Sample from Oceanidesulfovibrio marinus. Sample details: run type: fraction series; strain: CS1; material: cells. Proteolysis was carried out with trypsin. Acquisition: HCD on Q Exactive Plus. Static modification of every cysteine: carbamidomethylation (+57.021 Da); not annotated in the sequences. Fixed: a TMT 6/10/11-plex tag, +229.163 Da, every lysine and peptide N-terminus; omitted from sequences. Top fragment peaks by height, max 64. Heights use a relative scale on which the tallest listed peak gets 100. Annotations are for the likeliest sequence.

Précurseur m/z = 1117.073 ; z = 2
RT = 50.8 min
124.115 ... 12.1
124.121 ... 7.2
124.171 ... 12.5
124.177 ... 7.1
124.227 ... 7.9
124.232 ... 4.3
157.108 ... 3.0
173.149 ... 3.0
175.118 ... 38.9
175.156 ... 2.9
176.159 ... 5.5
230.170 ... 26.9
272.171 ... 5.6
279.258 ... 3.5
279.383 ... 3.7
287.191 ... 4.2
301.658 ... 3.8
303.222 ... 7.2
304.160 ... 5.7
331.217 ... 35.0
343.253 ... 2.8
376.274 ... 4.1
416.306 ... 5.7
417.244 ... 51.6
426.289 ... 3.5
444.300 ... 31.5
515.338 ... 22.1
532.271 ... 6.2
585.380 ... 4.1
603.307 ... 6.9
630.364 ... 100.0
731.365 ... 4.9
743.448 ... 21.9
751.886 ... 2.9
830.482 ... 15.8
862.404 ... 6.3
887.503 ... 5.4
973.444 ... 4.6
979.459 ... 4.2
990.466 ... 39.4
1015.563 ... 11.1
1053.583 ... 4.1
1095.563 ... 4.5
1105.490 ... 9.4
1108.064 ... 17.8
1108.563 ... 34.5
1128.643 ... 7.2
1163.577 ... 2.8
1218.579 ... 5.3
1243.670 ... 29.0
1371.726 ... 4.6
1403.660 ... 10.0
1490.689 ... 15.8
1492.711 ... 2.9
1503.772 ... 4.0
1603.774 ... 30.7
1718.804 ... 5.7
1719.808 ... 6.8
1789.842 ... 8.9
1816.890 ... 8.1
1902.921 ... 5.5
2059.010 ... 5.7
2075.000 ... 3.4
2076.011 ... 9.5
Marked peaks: y1-H2O 157.108, y1 175.118, intact tag 230.170, a1 303.222, y2 304.160, b1 331.217, a2 416.306, y3 417.244, b2-H2O 426.289, b2 444.300, b3 515.338, y4 532.271, y5 603.307, b4 630.364, y6 731.365, b5 743.448, b6 830.482, y7 862.404, b7 887.503, y8-NH3 973.444, y8 990.466, b8 1015.563, y9 1105.490, parent-H2O++ 1108.064, parent-NH3++ 1108.563, b9 1128.643, y10 1218.579, b10 1243.670, b11 1371.726, y12 1403.660, y13 1490.689, y14 1603.774, y15 1718.804, y15 iso1 1719.808, y16 1789.842, b15 1816.890, y17 1902.921, b17 2059.010
Proposed peptides:
1. TIADLSGQLDQMQADLER: firm, 99%
Modified residues: only the fixed ones; Elemental formula: C90[13C]4H158N25[15N]O34S; Monoisotopic mass: 2232.1259 Da; Backbone bonds with an ion: 17 of 17; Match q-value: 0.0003; Observed mass: 2232.131 Da; Stretches of unproven order: none